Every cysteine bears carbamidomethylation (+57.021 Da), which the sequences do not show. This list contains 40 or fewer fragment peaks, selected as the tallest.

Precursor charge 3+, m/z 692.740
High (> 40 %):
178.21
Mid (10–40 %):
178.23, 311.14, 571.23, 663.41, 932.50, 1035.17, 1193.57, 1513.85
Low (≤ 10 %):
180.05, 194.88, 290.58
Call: (-17.03)-QAQIEVVPSASALIIK(+114.04)ALK [tentative] or (-17.03)-QAQIEVVPSASALIIKALK(+114.04) [doubtful]
Positional isomers that this scan does not fully resolve.
Neutral mass: 2075.198 Da
Peak annotations (first sequence): {"y12++": 663.41, "b3": 311.14}

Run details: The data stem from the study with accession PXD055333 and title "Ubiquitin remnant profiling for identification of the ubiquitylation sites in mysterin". Species sampled: Homo sapiens. Sample details: strain: HEK293T; material: cells; extract: K-ε-GG ubiquitin remnant peptide enrichment. The digest was prepared with trypsin. Instrument = Orbitrap Fusion Lumos; fragmentation = HCD.